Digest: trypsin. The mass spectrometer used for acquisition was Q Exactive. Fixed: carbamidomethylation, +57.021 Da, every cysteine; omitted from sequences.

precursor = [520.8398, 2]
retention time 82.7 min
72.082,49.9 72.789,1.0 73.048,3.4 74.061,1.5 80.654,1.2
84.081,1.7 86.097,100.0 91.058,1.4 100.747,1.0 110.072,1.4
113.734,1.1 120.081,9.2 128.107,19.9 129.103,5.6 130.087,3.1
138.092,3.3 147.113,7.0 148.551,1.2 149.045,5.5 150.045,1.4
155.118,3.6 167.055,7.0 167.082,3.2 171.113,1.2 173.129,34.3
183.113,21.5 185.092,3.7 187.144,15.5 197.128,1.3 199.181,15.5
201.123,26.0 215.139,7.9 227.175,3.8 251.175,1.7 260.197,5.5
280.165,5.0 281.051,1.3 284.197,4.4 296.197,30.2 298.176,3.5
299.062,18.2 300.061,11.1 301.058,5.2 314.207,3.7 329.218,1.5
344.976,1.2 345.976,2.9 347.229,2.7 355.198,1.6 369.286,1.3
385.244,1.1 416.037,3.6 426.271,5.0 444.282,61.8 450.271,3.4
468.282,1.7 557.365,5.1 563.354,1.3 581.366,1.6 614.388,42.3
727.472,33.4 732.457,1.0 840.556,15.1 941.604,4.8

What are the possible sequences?
VTLLGLPSLK [99%]

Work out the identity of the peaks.
72.082: Imm-V, 74.061: Imm-T, 84.081: Imm-K-NH3, 86.097: Imm-L/I, 129.103: y1-H2O, 130.087: y1-NH3, 147.113: y1, 167.082: int(PS-H2O), 171.113: int(LG), 173.129: a2, 183.113: b2-H2O, 185.092: int(PS), 187.144: int(TL-CO), 197.128: int(TL-H2O), 199.181: int(LL-CO), 201.123: b2, 215.139: int(TL), 227.175: int(LL), 260.197: y2, 280.165: int(LPS-H2O), 284.197: int(LLG), 296.197: b3-H2O, 298.176: int(LPS), 314.207: b3, 329.218: y3-H2O, 347.229: y3, 355.198: int(GLPS), 385.244: int(TLLG), 426.271: y4-H2O, 444.282: y4, 557.365: y5, 614.388: y6, 727.472: y7, 840.556: y8, 941.604: y9

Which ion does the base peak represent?
What appears at m/z 86.097 is Imm-L/I, namely the immonium ion of leucine or isoleucine.